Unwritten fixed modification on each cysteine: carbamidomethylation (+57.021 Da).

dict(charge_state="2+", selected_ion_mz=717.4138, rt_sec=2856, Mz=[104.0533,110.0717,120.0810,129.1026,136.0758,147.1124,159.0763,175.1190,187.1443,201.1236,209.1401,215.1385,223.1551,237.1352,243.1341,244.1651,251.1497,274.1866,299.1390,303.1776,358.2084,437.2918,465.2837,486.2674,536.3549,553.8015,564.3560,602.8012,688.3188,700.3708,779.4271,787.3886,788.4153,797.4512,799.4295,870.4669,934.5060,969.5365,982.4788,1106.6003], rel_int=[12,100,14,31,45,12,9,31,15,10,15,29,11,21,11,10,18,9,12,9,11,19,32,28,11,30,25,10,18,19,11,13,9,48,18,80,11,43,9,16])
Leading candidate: TLLHVAVVDGAGGPK - 0.90
Modified residues: none
Chemical formula: C64H108N18O19
Monoisotopic mass: 1432.8038 Da
Precursor error: +6.4 ppm
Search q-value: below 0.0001
Protein: RNA polymerase-associated protein RapA (MXAN_0737, Q1DEC0)
Residues: 890-904
Protein's organism: Myxococcus xanthus
Order not fixed by the main ion series: T1-L2, V8-D9, G10-A11
What each peak is: 110.07 = immonium H, 129.10 = y1-18, 147.11 = y1, 187.14 = a2, 209.14 = HV-28 internal, 215.14 = b2, 223.16 = LH-28 internal, 237.14 = HV internal, 244.17 = y2, 251.15 = LH internal, 358.21 = y4, 465.28 = b4, 486.27 = y6, 536.35 = a5, 553.80 = y12^2, 564.36 = b5, 700.37 = y8, 799.43 = y9, 870.47 = y10, 969.54 = y11, 1106.60 = y12

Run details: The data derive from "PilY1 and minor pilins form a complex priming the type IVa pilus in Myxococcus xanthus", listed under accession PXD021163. Organism(s): Myxococcus xanthus DK 1622. Experimental condition: strain: DK1622 derivative. Protease: trypsin. Measured on Q Exactive.